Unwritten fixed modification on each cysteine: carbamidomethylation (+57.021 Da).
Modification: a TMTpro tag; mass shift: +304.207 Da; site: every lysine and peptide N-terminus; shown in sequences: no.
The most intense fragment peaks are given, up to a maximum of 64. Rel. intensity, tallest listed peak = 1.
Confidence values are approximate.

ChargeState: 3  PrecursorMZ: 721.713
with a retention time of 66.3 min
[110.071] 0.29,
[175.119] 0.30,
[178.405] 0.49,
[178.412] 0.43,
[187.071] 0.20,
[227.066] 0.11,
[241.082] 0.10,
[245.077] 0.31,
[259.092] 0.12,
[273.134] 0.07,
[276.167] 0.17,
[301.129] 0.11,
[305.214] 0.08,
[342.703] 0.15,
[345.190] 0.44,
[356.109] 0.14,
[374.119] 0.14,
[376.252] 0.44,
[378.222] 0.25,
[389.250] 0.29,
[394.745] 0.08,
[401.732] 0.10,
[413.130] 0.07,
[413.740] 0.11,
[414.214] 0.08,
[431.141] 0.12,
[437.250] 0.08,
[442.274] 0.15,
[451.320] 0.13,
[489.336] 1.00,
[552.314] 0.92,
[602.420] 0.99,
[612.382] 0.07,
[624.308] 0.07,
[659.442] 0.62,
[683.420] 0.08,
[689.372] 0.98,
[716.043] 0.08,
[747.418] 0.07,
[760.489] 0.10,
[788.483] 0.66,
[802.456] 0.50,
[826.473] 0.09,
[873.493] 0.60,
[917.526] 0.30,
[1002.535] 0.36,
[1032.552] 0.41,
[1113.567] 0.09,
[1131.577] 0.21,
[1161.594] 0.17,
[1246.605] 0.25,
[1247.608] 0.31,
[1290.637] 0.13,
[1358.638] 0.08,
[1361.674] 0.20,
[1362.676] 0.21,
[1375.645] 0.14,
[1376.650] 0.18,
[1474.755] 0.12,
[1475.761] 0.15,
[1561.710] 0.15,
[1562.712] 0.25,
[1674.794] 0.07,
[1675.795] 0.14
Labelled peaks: 175.119 y1 +R | 747.418 y7 | 442.274 b1 +H | 342.703 b3^2 +IE | 378.222 b4^2 +A | 826.473 b5 +A | 413.740 b5^2 | 612.382 y6-CH4SO | 683.420 y7-CH4SO | 110.071 immonium H | 305.214 whole tag
ID: HIEAAFDQEAAAVLM[Oxidation]AR (90%)
Elemental formula: C88[13C]7H152N24[15N]2O29S
Calculated monoisotopic mass: 2162.1115 Da
Intensity explained: 10%
Bonds covered: 6 of 16
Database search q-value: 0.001
Organism: Homo sapiens
Neutral mass: 2162.117 Da
Stretches of unproven order: I2-E3, F6-A10, A11-A16

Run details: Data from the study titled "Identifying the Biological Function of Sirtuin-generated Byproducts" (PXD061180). Biological source: Homo sapiens. Experimental condition: strain: HCT116; material: cell lysate; extract: soluble fraction after 48-58 °C heat gradient; multiplexed treatments: water control, O-acetyl-ADP-ribose, ADP-ribose, nicotinamide, NAD, AMP (1 mM each). Proteolytic enzyme: trypsin. The measurements used Orbitrap Fusion Lumos as the mass spectrometer and HCD for fragmentation.